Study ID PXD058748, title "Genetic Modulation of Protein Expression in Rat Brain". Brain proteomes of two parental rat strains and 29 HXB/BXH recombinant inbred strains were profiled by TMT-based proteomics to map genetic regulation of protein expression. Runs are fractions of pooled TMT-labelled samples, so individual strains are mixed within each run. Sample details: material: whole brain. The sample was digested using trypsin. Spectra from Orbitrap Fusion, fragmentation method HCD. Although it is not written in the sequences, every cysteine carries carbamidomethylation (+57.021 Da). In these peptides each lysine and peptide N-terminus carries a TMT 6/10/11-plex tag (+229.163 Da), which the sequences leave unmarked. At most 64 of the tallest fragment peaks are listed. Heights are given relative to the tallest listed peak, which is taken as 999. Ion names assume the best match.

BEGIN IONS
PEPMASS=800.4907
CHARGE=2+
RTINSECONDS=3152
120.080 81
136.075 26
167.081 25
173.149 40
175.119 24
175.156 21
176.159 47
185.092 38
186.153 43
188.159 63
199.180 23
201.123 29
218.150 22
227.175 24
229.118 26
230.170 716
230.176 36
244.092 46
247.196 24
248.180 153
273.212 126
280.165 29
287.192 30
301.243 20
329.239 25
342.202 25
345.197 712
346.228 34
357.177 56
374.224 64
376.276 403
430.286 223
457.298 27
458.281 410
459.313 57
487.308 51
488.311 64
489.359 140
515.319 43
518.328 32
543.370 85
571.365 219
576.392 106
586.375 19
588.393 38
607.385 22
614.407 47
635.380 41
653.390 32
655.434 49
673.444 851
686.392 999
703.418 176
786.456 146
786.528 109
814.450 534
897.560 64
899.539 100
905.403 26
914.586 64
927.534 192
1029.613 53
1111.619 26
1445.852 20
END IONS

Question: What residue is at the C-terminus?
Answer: Residue: lysine (K).

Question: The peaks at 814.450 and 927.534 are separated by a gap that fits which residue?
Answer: The spacing comes out at 113.084. That corresponds to leucine or isoleucine (L/I), residue mass 113.084.

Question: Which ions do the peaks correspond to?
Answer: {"y1": 376.276, "y2": 489.359, "y3": 576.392, "y4": 673.444, "y5": 786.528, "y6": 914.586, "y7": 1029.613, "b1": 345.197, "b2": 458.281, "b3": 571.365, "b4": 686.392, "b5": 814.450, "b6": 927.534, "b8": 1111.619, "y4-H2O": 655.434, "y6-NH3": 897.560, "a2": 430.286, "a3": 543.370, "a5": 786.456, "a6": 899.539, "internal-PS-H2O": 167.081, "internal-PS": 185.092, "internal-LL-CO": 199.180, "internal-SL": 201.123, "internal-LL": 227.175, "internal-LD": 229.118, "internal-DQ": 244.092, "internal-LLD": 342.202, "internal-LDQ": 357.177, "tag ion": 230.170}

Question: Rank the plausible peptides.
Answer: DLLDQLPSLK - high

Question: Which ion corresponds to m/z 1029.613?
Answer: The ion at m/z 1029.613 is y7, corresponding to the last 7 residues (DQLPSLK), charge 1+.

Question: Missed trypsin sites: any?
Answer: No, none.

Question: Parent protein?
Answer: Trophoblast glycoprotein (Tpbg, Q5PQV5), residues 234 to 243.